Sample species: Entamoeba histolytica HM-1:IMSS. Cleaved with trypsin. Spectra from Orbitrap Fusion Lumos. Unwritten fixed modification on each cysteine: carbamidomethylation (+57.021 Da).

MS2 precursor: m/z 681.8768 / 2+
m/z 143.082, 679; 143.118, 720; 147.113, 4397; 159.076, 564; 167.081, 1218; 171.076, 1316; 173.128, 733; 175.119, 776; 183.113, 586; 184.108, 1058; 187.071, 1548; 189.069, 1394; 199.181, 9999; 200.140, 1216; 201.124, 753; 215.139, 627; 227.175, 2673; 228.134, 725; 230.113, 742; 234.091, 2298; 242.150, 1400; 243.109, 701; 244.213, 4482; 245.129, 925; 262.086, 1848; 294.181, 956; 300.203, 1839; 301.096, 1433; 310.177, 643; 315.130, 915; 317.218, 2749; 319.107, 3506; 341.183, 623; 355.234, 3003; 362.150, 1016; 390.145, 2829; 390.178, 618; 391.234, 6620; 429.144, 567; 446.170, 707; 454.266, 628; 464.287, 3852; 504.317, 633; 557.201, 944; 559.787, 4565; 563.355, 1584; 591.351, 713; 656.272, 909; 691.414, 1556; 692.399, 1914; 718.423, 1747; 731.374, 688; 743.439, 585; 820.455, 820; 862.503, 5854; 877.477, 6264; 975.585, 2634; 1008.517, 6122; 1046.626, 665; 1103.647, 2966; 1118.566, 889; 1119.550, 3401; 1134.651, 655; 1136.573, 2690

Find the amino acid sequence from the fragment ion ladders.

The neutral mass of the precursor (m/z 681.8768, 2+) is 1361.739 Da.

The y ladder begins at 19.018 (water plus a proton) and is read from the C-terminus:
y1 147.113: +128.095 = K
y3 317.218: +170.105 = tentatively A + V, or G + L/I, order unknown
y4 464.287: +147.069 = F
y5 563.355: +99.068 = V
y6 691.414: +128.059 = Q
y7 820.455: +129.041 = E
y8 877.477: +57.022 = G
y9 1008.517: +131.040 = M
y10 1136.573: +128.056 = Q
Interval from the last y ion to the full peptide (MH+): 226.17 = perhaps L/I + L/I

The b series is read from the N-terminus and starts from a proton (1.007):
b2 227.175: +226.168 = perhaps L/I + L/I
b3 355.234: +128.059 = Q

These steps get as far as [gap 226.168]QMGEQVF[gap 170.105]K, leaving the gaps open.

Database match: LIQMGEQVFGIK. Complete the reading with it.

226.168 = LI (calculated 226.168)
170.105 = GI (calculated 170.106)
The peptide's calculated mass is 1361.738 Da.

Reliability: 99%
Peaks accounted for: y1 147.11; internal GE-CO 159.08; internal GE 187.07; internal MG 189.07; a2 199.18; internal QV-CO 200.14; b2 227.18; internal QV 228.13; internal IQ 242.15; internal GEQ 315.13; y3 317.22; b3 355.23; internal QMGE 446.17; y4 464.29; y10-H2O(2+) 559.79; y5 563.36; y6 691.41; y7 820.46; y8 877.48; y9 1008.52; y10-H2O 1118.57; y10-NH3 1119.55; y10 1136.57
Probable co-eluting peptide: CTGAIGITSLPFK/2 at m/z 682.87, with b2 262.09; y2 294.18; b3 319.11; b4 390.15; y3 391.23; y4 504.32; y5 591.35; y6 692.40; y8 862.50; y9 975.59; y10 1046.63; y11 1103.65